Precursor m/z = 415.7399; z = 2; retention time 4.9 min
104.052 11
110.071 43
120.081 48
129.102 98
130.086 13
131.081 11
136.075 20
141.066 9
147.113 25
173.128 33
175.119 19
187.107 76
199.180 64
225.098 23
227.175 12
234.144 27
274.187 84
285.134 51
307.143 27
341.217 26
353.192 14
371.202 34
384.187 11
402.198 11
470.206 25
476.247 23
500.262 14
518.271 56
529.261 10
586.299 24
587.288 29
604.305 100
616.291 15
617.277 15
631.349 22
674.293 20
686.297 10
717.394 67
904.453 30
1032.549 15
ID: ILQNQSK
Estimated confidence: almost certain, 98%
Molecular formula: C35H63N11O12; Precursor error: -0.6 ppm; Share of listed intensity explained: 36%; Bonds covered: 5 of 6; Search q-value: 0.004; Observed mass: 829.465 Da; Order not shown by the fragments: N4-Q5
Assignments:
147.113,y1
234.144,y2
476.247,y4
604.305,y5
717.394,y6
227.175,b2
129.102,y1-H2O
130.086,y1-NH3
586.299,y5-H2O
199.180,a2
Apparently also in the isolation window: DVKGESLFHSK (3+, m/z 416.22): y3 371.202, y4 518.271, b5 529.261, b6 616.291, y8 904.453, y9 1032.549

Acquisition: Conditions of this sample: material: cells. Peptides were produced with trypsin as the protease. MS used: Orbitrap Fusion Lumos.